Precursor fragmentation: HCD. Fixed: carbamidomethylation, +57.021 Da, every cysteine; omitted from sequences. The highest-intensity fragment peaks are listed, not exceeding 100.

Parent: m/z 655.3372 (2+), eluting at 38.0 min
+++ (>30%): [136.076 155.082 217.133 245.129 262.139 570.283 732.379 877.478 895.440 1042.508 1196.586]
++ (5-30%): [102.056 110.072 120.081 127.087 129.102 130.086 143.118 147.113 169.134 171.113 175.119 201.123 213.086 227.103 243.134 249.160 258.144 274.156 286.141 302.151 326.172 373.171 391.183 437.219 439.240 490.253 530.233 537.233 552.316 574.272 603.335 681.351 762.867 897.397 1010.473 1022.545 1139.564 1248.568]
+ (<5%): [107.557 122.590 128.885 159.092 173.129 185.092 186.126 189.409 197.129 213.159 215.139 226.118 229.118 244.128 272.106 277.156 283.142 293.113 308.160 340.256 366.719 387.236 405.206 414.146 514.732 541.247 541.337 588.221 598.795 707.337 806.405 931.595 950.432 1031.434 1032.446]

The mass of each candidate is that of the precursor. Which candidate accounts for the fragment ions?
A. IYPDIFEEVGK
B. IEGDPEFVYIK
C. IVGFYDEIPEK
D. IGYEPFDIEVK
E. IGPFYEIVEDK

Option E.

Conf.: very high
Matched peaks: imm. E (102.06), imm. F (120.08), internal GP-CO (127.09), y1-H2O (129.10), y1-NH3 (130.09), imm. Y (136.08), a2 (143.12), y1 (147.11), internal GP (155.08), b2 (171.11), internal VE-CO (201.12), internal IV (213.16), internal EI-CO (215.14), internal PF-CO (217.13), internal VE (229.12), internal EI (243.13), y2-H2O (244.13), internal PF (245.13), y2 (262.14), internal YE (293.11), internal GPF (302.15), y3-H2O (373.17), y3 (391.18), y4 (490.25), internal PFYE (537.23), y9²⁺ (570.28), y10²⁺ (598.80), y5 (603.34), b6 (707.34), y6 (732.38), y7 (895.44), y8 (1042.51), y9 (1139.56), y10 (1196.59)